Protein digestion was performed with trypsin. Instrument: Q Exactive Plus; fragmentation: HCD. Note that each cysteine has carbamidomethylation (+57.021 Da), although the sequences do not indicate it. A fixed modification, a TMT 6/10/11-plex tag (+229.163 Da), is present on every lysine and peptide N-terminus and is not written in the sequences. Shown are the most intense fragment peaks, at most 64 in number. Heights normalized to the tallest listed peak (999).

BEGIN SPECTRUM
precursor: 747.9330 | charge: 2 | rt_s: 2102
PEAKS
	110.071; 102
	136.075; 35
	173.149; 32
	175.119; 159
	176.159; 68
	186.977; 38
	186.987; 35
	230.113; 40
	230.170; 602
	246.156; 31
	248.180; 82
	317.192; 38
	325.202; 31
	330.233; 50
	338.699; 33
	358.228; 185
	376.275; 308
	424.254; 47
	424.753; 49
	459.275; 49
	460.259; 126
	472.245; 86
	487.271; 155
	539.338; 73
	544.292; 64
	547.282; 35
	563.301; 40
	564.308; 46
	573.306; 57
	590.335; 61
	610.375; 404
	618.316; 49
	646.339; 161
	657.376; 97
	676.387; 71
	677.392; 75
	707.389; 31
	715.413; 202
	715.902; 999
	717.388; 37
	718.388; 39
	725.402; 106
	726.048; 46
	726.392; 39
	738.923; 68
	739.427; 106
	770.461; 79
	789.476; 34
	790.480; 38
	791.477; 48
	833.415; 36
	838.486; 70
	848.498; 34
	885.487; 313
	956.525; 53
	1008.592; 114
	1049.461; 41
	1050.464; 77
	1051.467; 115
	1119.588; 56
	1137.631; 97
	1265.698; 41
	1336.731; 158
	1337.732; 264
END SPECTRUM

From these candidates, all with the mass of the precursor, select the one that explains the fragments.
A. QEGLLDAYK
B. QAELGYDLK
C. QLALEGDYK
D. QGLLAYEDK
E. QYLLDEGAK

QEGLLDAYK, option A.

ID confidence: near certain, 99%
Fragment ions: {"376.275": "y1", "539.338": "y2", "610.375": "y3", "725.402": "y4", "838.486": "y5", "1008.592": "y7", "1137.631": "y8", "358.228": "b1", "487.271": "b2", "544.292": "b3", "657.376": "b4", "770.461": "b5", "885.487": "b6", "956.525": "b7", "1119.588": "b8", "707.389": "y4-H2O", "330.233": "a1", "459.275": "a2", "738.923": "precursor-H2O++", "136.075": "imm Y", "230.170": "intact tag", "739.427": "precursor-H2O++ isotope"}